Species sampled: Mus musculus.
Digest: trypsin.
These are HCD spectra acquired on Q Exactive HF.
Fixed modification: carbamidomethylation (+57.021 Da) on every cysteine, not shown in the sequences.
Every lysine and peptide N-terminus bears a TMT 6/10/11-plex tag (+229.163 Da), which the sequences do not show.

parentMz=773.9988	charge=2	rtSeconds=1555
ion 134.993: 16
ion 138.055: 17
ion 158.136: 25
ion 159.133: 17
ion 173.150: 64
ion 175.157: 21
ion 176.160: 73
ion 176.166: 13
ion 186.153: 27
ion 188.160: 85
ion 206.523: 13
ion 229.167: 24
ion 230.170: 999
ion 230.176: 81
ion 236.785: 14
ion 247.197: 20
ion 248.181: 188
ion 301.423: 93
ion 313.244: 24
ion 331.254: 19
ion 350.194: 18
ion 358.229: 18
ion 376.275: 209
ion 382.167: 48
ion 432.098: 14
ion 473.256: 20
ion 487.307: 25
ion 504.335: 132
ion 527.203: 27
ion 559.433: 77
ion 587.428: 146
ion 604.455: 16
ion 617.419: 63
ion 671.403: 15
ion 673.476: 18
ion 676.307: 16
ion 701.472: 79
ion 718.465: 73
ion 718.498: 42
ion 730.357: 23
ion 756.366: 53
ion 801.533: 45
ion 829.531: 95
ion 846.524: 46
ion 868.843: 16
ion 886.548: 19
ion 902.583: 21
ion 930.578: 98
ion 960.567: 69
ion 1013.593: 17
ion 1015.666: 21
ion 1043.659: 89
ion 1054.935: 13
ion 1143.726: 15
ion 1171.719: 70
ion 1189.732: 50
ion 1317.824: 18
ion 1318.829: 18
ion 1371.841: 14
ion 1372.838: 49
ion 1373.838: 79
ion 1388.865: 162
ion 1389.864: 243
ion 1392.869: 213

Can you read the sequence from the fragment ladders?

Neutral mass 1545.983 Da (precursor m/z 773.9988, 2+).

y ladder (C-terminus first), start = water + proton (19.018):
y1 376.275: +357.257 = K(+229.16)
y2 504.335: +128.060 = Q
y3 617.419: +113.084 = L/I
y4 718.465: +101.046 = T
y5 846.524: +128.059 = Q
y6 960.567: +114.043 = N
The gap from the last y ion to the whole peptide (MH+) is 586.42, which corresponds to K(+229.16) with the terminal +229.16

b series, read from the N-terminus, beginning at a proton (1.007):
b1 587.428: +586.421 = K(+229.16) with the terminal +229.16
b2 701.472: +114.044 = N
b3 829.531: +128.059 = Q
b4 930.578: +101.047 = T
b5 1043.659: +113.081 = L/I
b6 1171.719: +128.060 = Q
The last b ion falls 357.26 short of MH+ minus water, which corresponds to K(+229.16)

KNQTLQK matches; calculated mass 1545.981 Da. These steps cannot tell L from I.

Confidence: high, 99%
Annotated peaks: 230.170 (whole tag); 376.275 (y1); 487.307 (y2-NH3); 504.335 (y2); 559.433 (a1); 587.428 (b1); 617.419 (y3); 673.476 (a2); 701.472 (b2); 718.465 (y4); 801.533 (a3); 829.531 (b3); 846.524 (y5); 902.583 (a4); 930.578 (b4); 960.567 (y6); 1015.666 (a5); 1043.659 (b5); 1143.726 (a6); 1171.719 (b6)